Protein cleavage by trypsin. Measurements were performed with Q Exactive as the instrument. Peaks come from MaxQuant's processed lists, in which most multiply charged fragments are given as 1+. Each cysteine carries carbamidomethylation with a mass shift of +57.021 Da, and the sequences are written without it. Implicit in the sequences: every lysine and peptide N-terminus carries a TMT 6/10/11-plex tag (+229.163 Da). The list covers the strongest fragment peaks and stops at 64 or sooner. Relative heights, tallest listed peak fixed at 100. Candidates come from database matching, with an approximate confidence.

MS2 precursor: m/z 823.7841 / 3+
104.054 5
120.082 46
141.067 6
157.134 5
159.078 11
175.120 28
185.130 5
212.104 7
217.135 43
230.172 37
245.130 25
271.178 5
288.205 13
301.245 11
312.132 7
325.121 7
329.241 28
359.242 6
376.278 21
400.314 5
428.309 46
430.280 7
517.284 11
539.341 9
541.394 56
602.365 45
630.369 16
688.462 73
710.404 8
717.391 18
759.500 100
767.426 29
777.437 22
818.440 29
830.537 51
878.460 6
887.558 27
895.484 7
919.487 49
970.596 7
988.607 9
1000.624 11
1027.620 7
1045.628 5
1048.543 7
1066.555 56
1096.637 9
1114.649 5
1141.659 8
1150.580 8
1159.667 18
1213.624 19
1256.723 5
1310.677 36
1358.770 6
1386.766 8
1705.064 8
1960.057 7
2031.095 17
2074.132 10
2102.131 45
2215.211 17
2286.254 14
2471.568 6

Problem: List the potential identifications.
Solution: VVIFAAGTGNPFFTTDTAAALR
Match probability: 0.99

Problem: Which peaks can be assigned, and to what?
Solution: {"175.120": "y1", "288.205": "y2", "359.242": "y3", "430.280": "y4", "602.365": "y6", "717.391": "y7", "818.440": "y8", "919.487": "y9", "1066.555": "y10", "1213.624": "y11", "1310.677": "y12", "329.241": "b1", "428.309": "b2", "541.394": "b3", "688.462": "b4", "759.500": "b5", "830.537": "b6", "887.558": "b7", "988.607": "b8", "1045.628": "b9", "1159.667": "b10", "1256.723": "b11", "271.178": "y2-NH3", "1048.543": "y10-H2O", "970.596": "b8-H2O", "1027.620": "b9-H2O", "1141.659": "b10-H2O", "1386.766": "b12-NH3", "301.245": "a1", "400.314": "a2", "141.067": "int GT-H2O", "157.134": "int AL-CO", "159.078": "int GT", "185.130": "int AL", "212.104": "int NP", "217.135": "int PF-CO", "245.130": "int PF", "120.082": "Imm-F", "230.172": "tag ion"}

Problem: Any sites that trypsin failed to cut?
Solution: There are none.

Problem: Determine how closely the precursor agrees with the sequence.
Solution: That is an error of +1.5 ppm, since the calculated m/z is 823.7828.

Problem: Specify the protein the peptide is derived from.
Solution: Uridylate kinase (pyrH, Q0KA18), residues 126 to 147.